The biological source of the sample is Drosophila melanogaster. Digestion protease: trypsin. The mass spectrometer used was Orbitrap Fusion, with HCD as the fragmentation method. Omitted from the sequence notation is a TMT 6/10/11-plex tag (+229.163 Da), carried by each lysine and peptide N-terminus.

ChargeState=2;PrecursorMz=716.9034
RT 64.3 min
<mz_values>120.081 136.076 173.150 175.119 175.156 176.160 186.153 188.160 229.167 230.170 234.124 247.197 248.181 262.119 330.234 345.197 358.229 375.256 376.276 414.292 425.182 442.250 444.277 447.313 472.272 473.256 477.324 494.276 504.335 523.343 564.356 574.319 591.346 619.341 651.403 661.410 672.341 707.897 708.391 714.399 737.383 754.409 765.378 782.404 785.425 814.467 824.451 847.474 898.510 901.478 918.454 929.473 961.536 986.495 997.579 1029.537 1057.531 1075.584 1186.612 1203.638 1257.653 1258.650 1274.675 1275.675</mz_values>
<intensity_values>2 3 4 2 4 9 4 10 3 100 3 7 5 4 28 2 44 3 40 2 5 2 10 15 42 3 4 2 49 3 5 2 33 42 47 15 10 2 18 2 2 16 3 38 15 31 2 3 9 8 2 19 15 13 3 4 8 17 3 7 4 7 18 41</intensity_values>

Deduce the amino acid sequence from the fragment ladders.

For precursor m/z 716.9034 and charge 2+: neutral mass 1431.792 Da.

y-ion ladder, read starting at the C-terminus, from H2O plus a proton (19.018):
y1 376.276: +357.258 = K(+229.16)
y2 447.313: +71.037 = A
y3 504.335: +57.022 = G
y4 651.403: +147.068 = F
y5 814.467: +163.064 = Y
y6 961.536: +147.069 = F
y7 1075.584: +114.048 = N
Final y -> MH+: 357.22 = Q with the terminal +229.16

Beginning at a proton (1.007), read the b ions from the N-terminus:
b1 358.229: +357.222 = Q with the terminal +229.16
b2 472.272: +114.043 = N
b3 619.341: +147.069 = F
b4 782.404: +163.063 = Y
b5 929.473: +147.069 = F
b6 986.495: +57.022 = G
b7 1057.531: +71.036 = A
Remaining mass between the last b ion and MH+ - H2O: 357.26 = K(+229.16)

Matched to QNFYFGAK, 1431.792 Da calc.

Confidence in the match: 0.99
Marked peaks:
* 230.170 = tag ion
* 504.335 = y3
* 651.403 = y4
* 358.229 = b1
* 619.341 = b3
* 472.272 = b2
* 376.276 = y1
* 782.404 = b4
* 591.346 = a3
* 814.467 = y5
* 330.234 = a1
* 929.473 = b5
* 708.391 = precursor-NH3++
* 1075.584 = y7
* 754.409 = a4
* 447.313 = y2
* 961.536 = y6
* 986.495 = b6
* 444.277 = a2
* 901.478 = a5
* 1057.531 = b7
* 425.182 = internal NFY
* 1029.537 = a7
* 262.119 = internal NF
* 234.124 = internal NF-CO
* 765.378 = b4-NH3
* 136.076 = immonium Y
* 707.897 = precursor-H2O++
* 120.081 = immonium F